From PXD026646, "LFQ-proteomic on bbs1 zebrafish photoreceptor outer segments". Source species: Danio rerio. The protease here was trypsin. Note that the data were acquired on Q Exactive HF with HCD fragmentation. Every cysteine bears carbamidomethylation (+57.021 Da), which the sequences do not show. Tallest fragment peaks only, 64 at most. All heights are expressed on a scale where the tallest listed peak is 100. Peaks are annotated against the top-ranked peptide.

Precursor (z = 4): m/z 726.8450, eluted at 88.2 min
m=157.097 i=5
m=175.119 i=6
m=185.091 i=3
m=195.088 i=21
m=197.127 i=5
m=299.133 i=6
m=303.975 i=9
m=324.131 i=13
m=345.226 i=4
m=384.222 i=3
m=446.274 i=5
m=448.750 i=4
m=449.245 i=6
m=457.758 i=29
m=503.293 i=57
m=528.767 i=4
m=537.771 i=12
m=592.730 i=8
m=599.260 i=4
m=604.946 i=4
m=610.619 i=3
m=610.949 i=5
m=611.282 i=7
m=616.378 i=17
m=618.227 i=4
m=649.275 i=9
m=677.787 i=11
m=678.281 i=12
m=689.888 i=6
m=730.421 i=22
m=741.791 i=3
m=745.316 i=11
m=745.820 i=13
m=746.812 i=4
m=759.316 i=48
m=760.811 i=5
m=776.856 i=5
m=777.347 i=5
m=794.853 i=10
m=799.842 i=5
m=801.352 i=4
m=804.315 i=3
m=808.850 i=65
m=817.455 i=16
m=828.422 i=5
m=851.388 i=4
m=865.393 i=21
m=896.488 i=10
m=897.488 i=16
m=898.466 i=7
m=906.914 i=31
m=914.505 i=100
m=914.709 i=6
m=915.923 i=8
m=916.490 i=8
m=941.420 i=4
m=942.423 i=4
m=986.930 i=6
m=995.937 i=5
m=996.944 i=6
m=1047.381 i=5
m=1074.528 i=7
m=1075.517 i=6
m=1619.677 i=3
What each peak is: 175.119: y1 +R; 345.226: y3 +GL; 446.274: y4 +T; 503.293: y5 +G; 616.378: y6 +L; 730.421: y7 +N; 817.455: y8 +S; 914.505: y9 +P; 457.758: y9 2+; 1074.528: y10 +C; 537.771: y10 2+; 195.088: b2 +GH; 324.131: b3 +E; 618.227: b5 +FM[Oxidation]; 804.315: b6 +W; 592.730: b9 2+ +NEH; 649.275: b10 2+ +L; 677.787: b11 2+ +G; 759.316: b12 2+ +Y; 808.850: b13 2+ +V; 865.393: b14 2+ +L; 915.923: b15 2+ +T; 610.949: b15 3+; 995.937: b16 2+ +C; 801.352: b20 3+; 896.488: y9-H2O; 897.488: y9-NH3; 448.750: y9-H2O 2+; 449.245: y9-NH3 2+; 528.767: y10-H2O 2+; 799.842: b13-H2O 2+; 906.914: b15-H2O 2+; 986.930: b16-H2O 2+; 157.097: int(PS-CO); 185.091: int(PS); 299.133: int(PSN); 611.282: b15 3+ isotope
Possible peptides:
* GHEFM[Oxidation]WNEHLGYVLTCPSNLGTGLR, probability 99%
Monoisotopic mass: 2903.3483 Da; Error: +0.9 ppm; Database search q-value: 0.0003; Protein: creatine kinase (ckbb, Q8AY63); Protein positions: 268-292; Measured neutral mass: 2903.351 Da